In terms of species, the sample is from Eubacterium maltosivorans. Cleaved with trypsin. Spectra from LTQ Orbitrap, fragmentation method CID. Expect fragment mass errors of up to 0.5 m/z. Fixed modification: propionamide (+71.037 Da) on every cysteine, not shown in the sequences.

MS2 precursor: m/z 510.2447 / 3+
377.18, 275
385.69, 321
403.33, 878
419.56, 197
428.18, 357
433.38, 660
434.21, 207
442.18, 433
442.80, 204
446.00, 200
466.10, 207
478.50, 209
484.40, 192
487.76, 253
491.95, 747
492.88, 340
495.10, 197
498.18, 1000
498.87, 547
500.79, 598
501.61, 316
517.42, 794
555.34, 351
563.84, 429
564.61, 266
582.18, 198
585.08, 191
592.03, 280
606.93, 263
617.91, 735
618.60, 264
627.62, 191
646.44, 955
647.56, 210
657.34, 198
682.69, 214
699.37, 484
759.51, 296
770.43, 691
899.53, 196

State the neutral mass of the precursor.
(m/z − 1.00728) × 3 = 1527.712 Da.

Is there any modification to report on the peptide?
No, there is none to report.

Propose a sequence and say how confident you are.
* FQHATGQLENPMR (90%)

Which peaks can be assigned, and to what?
- y3, 403.33
- y4, 517.42
- y5, 646.44
- y6, 759.51
- y11(2+), 627.62
- b4, 484.40
- b7, 770.43
- b7(2+), 385.69
- b8(2+), 442.18
- b10(2+), 563.84
- y11-18(2+), 618.60
- y5 isotope, 647.56

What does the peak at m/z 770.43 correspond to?
Identity of m/z 770.43: b7 - the first 7 residues (FQHATGQ), charge 1+.

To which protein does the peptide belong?
Large ribosomal subunit protein uL29 (rpmC, A0A4P9CA82), residues 30 to 42.

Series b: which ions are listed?
b4, b7, b8 and b10.